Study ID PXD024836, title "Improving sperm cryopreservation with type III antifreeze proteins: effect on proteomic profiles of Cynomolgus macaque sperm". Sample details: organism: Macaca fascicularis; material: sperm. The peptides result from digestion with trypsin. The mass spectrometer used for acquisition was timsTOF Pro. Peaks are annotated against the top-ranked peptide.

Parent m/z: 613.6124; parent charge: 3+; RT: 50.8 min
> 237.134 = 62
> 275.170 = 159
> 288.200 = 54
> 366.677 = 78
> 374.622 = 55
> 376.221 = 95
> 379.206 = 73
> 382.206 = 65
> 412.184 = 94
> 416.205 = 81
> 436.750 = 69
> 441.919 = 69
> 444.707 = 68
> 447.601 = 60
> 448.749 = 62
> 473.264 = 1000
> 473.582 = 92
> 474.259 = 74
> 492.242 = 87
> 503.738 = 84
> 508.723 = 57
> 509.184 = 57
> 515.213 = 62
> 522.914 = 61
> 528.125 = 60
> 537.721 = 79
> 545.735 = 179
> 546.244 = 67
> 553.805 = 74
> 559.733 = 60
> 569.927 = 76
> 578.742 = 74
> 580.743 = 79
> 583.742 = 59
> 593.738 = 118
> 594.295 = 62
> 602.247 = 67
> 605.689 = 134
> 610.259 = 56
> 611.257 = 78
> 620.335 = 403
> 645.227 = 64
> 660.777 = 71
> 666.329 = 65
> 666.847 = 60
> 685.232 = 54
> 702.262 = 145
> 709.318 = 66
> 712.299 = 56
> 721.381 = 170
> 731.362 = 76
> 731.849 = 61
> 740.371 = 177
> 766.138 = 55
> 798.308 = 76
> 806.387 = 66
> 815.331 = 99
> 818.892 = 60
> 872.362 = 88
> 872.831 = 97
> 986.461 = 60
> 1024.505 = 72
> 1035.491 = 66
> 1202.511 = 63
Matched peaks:
- y5+, 473.264
- y6+, 620.335
- y7+, 721.381
- y3+, 275.170
- b6+, 702.262
- b7+, 815.331
- y4+, 376.221
- int(YTF), 412.184
- b8+, 872.362
- y14-NH3++, 731.362
- b7-NH3+, 798.308
- y10+, 1024.505
- y13++, 666.329
- b5+, 645.227
- y5++, 237.134
- b10++, 559.733
- b11++, 610.259
- b6-NH3+, 685.232
Likeliest peptide: DNMFHGLGT(-h2o)YTFPTGAK
P(correct): 0.85
Could also be: something else 0.15
Modifications: dehydration on T9 | Elemental formula: C84H119N21O24S | Explained intensity: 45% | Measured neutral mass: 1837.815 Da